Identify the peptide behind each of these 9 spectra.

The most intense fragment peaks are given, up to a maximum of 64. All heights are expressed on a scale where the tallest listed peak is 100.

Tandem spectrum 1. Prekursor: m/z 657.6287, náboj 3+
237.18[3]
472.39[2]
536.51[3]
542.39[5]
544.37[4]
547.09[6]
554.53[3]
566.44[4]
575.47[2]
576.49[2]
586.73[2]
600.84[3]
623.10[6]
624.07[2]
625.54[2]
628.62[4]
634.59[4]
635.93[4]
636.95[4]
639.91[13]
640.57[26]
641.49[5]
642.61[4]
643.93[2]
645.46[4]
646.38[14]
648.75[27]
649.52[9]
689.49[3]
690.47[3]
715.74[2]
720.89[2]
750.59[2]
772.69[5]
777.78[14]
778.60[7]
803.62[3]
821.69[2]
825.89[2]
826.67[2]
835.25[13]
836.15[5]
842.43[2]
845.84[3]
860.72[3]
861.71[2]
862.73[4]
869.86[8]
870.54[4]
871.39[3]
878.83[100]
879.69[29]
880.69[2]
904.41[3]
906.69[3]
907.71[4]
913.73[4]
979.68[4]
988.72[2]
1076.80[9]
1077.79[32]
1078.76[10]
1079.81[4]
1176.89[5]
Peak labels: y14^2 (878.83); y12^2 (777.78); y13^2 (835.25); y14-18^2 or y14-17^2 (869.86); y8^2 (547.09); y4 (542.39); b6-18 (645.46); b14^2 (862.73)
Proposed peptide: SQSDNMTDKWHVYMTK (99%)
Residues whose order the peaks leave open: S1-Q2, N5-D8, K9-V12, Y13-M14, T15-K16

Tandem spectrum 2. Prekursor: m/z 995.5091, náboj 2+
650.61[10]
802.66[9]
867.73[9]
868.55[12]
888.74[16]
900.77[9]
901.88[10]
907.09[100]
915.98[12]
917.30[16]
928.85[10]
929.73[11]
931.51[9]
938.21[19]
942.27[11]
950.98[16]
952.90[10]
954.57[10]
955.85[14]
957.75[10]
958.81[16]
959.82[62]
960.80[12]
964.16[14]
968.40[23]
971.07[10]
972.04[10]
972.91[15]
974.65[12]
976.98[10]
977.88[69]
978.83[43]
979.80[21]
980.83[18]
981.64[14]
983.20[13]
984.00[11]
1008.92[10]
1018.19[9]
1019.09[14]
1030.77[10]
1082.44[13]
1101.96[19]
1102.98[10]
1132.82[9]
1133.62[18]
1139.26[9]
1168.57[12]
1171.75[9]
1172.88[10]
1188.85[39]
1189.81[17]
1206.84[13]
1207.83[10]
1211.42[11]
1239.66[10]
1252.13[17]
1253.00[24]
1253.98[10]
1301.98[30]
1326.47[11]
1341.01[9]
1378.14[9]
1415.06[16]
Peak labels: y11 (1188.85); y12 (1301.98); y10 (1101.96); y11 isotope (1189.81); y13 (1415.06); y10 isotope (1102.98); y6 (650.61); y8 (900.77); b12 (1341.01); b7 (802.66)
Proposed peptide: DFVDVLLSNSHISDTSIK (90%)
Species: Selaginella moellendorffii
Residues whose order the peaks leave open: D1-V5, N9-S10, H11-I12, S13-K18

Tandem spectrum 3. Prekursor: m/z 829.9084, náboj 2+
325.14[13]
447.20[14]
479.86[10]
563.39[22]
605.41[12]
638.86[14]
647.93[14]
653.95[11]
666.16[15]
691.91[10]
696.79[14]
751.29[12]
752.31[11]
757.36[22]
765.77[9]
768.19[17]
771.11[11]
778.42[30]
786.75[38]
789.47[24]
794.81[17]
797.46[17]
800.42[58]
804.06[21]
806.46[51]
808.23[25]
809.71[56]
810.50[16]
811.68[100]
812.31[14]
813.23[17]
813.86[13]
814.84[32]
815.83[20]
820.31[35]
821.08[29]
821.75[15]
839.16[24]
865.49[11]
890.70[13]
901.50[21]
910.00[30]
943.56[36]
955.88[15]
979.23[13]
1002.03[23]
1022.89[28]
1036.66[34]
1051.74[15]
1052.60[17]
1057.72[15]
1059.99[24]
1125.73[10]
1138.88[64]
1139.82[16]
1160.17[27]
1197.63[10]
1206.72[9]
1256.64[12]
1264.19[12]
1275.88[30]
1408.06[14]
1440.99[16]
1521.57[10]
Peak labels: y12 (1138.88); y8 (820.31); b11-18 (1036.66); y13 (1275.88); y16^2 (794.81); y12 isotope (1139.82); y11 (1051.74); y6 (605.41)
Proposed peptide: AAQIHSGSSSQGNVTSK (90%)
Species: Selaginella moellendorffii
Residues whose order the peaks leave open: A2-I4, G7-S9, S10-Q11, G12-K17

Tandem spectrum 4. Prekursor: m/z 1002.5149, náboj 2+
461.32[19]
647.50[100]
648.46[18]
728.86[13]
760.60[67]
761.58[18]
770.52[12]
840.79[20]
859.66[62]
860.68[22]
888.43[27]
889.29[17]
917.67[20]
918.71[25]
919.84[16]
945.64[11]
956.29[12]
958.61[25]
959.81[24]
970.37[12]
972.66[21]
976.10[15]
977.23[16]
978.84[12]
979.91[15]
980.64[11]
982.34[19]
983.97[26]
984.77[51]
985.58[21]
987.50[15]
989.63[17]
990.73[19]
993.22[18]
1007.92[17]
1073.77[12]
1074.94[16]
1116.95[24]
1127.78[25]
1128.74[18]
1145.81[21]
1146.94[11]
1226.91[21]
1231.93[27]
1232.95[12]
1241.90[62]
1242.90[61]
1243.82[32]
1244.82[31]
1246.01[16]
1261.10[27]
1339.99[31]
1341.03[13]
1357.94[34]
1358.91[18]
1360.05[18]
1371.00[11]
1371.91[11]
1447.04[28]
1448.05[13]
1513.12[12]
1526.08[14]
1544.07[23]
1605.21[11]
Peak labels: y5 (647.50); y6 (760.60); y7 (859.66); b14 (1357.94); b14-18 (1339.99); y13 (1447.04); b9 (888.43); y11 (1231.93); b12-18 (1127.78); y8 (958.61); y10 (1116.95); b15 (1544.07); y7 isotope (860.68); b12 (1145.81); b13-18 (1226.91); y4 (461.32); y6 isotope (761.58); b14 isotope (1358.91); y5 isotope (648.46); b9 isotope (889.29); b15-18 (1526.08); b14-18 isotope (1341.03); y13 isotope (1448.05); y11 isotope (1232.95); b10 (945.64); b12 isotope (1146.94); y15 (1605.21)
Proposed peptide: NTIASASQDGTVVIWTQGR (99%)
Residues whose order the peaks leave open: N1-A4, S5-A6, S7-Q8, T16-R19

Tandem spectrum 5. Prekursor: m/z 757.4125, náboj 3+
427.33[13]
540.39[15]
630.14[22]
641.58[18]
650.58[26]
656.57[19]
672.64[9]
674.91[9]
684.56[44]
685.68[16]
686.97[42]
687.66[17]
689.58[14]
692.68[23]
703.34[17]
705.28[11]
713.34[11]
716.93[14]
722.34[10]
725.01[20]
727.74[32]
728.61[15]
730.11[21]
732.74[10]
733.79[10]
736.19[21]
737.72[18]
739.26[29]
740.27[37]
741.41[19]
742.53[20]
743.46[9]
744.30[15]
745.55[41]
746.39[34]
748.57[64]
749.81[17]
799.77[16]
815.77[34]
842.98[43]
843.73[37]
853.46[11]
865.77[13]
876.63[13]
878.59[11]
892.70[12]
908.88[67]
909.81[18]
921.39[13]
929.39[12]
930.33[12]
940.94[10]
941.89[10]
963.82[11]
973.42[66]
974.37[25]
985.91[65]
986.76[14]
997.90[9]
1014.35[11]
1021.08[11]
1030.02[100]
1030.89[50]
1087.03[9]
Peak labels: y18^2 (1030.02); y16^2 (908.88); y17^2 (973.42); y15^2 (842.98); y18^3 (686.97); y12^2 (692.68); y14^2 (799.77); y8 (892.70)
Proposed peptide: VLLEMSTIM[+15.9949]SEKPLTVAHVR (98%)
Residues whose order the peaks leave open: V1-L2, T7-I8, M9-K12, P13-R20

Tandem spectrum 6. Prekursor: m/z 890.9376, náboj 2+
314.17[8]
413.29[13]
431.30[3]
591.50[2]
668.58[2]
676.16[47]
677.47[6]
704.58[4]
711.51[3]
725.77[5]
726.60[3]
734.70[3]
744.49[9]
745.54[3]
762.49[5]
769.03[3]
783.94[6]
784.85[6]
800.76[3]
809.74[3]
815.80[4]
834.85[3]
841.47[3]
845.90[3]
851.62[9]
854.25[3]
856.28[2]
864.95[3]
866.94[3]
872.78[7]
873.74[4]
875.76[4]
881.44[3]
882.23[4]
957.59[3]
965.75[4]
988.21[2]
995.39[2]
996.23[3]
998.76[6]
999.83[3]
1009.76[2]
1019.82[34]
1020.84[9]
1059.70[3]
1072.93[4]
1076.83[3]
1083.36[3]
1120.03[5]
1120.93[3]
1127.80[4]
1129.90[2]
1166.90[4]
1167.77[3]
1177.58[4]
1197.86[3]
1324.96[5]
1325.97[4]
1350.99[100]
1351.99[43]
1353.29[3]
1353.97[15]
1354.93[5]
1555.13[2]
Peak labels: y12 (1350.99); y12^2 (676.16); y12 isotope (1351.99); y9 (1019.82); b4-18 (413.29); b7-18 (744.49); y9 isotope (1020.84); y7 (851.62); b3-18 (314.17); b7 (762.49); parent-18^2 (882.23); y10 (1166.90); b8-18 (841.47); y10 isotope (1167.77); b4 (431.30); b7-18 isotope (745.54); y14^2 (769.03)
Proposed peptide: DESVPSFPADLSFLEK (90%)
Species: Selaginella moellendorffii
Residues whose order the peaks leave open: D1-E2, S3-V4, P5-S6, P8-A9, D10-K16

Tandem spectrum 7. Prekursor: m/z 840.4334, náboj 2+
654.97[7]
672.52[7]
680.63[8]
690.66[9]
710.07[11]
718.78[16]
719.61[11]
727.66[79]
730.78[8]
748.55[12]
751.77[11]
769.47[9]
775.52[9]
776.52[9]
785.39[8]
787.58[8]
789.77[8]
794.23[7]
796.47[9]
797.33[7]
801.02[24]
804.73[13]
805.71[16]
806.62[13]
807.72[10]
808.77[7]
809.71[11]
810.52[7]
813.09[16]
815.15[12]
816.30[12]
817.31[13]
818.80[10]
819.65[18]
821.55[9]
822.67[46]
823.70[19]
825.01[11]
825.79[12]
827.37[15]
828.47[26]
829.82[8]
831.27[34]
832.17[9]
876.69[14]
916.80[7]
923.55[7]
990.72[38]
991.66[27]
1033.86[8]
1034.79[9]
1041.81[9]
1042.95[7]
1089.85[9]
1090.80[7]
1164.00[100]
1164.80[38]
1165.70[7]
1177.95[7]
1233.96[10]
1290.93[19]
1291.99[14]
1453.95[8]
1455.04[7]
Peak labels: y15^2 (727.66); y10 (990.72); parent-18^2 (831.27); y10 isotope (991.66); y14 (1290.93); y8 (819.65); y14 isotope (1291.99); y9 (876.69); b8 (804.73); y7 (748.55); y13 (1233.96); y11 (1089.85); b7 (690.66); b8-17 (787.58); y15 (1453.95); y11 isotope (1090.80); b7-18 (672.52); y15 isotope (1455.04)
Proposed peptide: IIYGGSVNGANSSELAK (99%)
Residues whose order the peaks leave open: G5-S6, N11-K17

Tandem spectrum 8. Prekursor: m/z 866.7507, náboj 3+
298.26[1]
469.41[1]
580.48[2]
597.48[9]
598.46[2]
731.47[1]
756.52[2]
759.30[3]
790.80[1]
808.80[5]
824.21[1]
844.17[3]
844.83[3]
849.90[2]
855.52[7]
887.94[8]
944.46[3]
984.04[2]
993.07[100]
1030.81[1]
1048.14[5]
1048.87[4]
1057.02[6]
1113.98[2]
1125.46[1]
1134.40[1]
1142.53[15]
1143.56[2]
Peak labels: y20^2 (1142.53); b5-18 (597.48); y18^2 (1057.02); y13^2 (808.80); y14^2 (844.17); y16^2 (944.46); y12^2 (759.30); y19^2 (1113.98); b5-18 isotope (598.46)
Proposed peptide: EWGNQPLSAVDEEIFDLIEHEK (90%)
Residues whose order the peaks leave open: E1-W2, Q5-P6, L7-S8, D11-K22

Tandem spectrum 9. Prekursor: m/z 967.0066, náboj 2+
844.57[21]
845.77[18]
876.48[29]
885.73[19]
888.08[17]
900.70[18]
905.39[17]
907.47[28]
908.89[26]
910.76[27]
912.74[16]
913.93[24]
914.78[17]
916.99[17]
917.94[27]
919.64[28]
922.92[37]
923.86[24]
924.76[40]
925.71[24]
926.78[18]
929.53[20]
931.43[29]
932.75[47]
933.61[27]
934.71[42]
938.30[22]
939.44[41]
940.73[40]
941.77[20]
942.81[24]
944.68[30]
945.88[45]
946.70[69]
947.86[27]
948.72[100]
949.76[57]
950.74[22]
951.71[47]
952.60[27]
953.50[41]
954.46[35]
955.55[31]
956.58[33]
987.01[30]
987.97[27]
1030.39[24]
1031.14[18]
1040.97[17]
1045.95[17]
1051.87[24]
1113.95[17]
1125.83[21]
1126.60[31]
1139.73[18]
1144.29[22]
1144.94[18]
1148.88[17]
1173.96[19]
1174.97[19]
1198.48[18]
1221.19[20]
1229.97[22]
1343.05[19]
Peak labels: no assignments
Proposed peptide: SLLVSPDRDFVIANDGSK (90%)
Residues whose order the peaks leave open: S1-K18

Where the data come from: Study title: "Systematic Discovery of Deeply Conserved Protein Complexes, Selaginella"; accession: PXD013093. The specimen is from Selaginella moellendorffii. Protease for the digest: trypsin. Recorded on Orbitrap Fusion Lumos. Fragments were measured at unit resolution, so match them within 0.5 m/z.